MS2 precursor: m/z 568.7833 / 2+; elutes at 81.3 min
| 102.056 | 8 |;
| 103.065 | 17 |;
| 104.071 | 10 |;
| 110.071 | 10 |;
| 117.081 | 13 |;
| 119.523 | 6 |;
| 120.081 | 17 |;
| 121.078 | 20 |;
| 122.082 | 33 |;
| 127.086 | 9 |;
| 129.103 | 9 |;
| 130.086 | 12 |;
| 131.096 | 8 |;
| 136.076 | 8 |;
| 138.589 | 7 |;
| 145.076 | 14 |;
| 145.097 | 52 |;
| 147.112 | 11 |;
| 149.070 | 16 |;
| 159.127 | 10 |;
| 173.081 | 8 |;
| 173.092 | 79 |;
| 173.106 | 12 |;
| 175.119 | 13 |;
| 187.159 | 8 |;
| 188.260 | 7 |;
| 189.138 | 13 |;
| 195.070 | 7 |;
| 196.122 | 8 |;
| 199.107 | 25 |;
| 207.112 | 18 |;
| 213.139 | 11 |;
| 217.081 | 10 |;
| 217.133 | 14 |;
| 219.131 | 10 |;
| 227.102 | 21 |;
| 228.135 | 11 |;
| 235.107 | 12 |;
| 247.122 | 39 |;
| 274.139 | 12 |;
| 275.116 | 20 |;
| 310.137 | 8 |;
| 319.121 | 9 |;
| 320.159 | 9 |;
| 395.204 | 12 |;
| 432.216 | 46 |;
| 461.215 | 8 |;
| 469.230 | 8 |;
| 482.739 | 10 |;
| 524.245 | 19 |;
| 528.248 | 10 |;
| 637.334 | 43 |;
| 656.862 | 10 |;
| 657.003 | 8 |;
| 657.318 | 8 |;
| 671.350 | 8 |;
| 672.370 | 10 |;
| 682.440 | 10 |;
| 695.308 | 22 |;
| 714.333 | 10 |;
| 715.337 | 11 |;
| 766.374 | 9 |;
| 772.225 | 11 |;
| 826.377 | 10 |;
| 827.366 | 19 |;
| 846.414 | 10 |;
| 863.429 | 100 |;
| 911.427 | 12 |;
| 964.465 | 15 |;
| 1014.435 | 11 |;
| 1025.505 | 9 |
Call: TATPELEYGR, probability 99%
PTMs: none
Formula: C49H77N13O18
Monoisotopic mass: 1135.5510 Da
Intensity explained: 38%
Bond coverage: 7 of 9
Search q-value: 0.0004
Measured neutral mass: 1135.552 Da
Residues whose order the peaks leave open: T1-A2, Y8-G9
Fragment annotation:
m/z 102.056: imm(E)
m/z 136.076: imm(Y)
m/z 145.097: a2+
m/z 173.092: b2+
m/z 175.119: y1+
m/z 274.139: b3+
m/z 395.204: y3+
m/z 432.216: y7++
m/z 469.230: internal PELE
m/z 482.739: y8++
m/z 524.245: y4+
m/z 637.334: y5+
m/z 766.374: y6+
m/z 863.429: y7+
m/z 964.465: y8+

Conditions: Source organism: Physcomitrium patens. Experimental condition: material: protonema; treatment: low light; mixed genotypes: wild type background (plastid roGFP2 sensor line) and gr1 knockout. Proteins were proteolysed with trypsin. Acquisition: HCD on Q Exactive.